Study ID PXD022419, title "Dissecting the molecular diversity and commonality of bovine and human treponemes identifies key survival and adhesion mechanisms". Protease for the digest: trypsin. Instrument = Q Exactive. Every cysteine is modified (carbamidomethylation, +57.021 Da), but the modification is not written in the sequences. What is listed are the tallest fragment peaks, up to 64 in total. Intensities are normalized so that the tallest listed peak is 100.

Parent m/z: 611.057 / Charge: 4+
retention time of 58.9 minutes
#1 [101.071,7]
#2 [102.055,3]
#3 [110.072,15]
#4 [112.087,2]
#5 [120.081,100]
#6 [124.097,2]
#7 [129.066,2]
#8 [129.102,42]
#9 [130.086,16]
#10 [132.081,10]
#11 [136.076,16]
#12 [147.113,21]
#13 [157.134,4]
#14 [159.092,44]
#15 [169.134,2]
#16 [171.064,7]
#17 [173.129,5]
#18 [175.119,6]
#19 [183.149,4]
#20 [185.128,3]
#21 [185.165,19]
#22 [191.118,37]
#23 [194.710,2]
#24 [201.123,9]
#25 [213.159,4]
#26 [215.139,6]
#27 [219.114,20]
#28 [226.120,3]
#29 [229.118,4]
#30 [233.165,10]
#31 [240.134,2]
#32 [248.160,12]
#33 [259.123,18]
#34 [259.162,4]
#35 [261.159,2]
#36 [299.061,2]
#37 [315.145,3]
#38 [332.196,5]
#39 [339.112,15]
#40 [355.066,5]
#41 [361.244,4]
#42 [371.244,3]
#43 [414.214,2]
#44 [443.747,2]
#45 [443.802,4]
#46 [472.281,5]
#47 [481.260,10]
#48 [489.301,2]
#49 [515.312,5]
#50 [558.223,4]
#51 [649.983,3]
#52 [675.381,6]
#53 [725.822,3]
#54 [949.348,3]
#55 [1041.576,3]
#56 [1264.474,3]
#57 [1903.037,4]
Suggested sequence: AFIVTDKYLHDCGM[Oxidation]VWQLTK
Match confidence: 0.90
Modifications: oxidation on M14
Molecular formula: C111H169N27O31S2
Backbone bonds with an ion: 7 of 19
Neutral mass: 2440.199 Da
Ion assignments: 101.071 immonium Q, 110.072 immonium H, 120.081 immonium F, 129.102 y1-18, 130.086 y1-17, 136.076 immonium Y, 147.113 y1, 159.092 immonium W, 173.129 int VT-28, 185.165 int IV-28, 191.118 a2, 201.123 int VT, 213.159 int IV, 215.139 int LT, 219.114 b2, 233.165 int FI-28, 248.160 y2, 261.159 int FI, 315.145 int WQ, 332.196 b3, 361.244 y3, 414.214 int YLH, 472.281 y4-17, 489.301 y4, 675.381 y5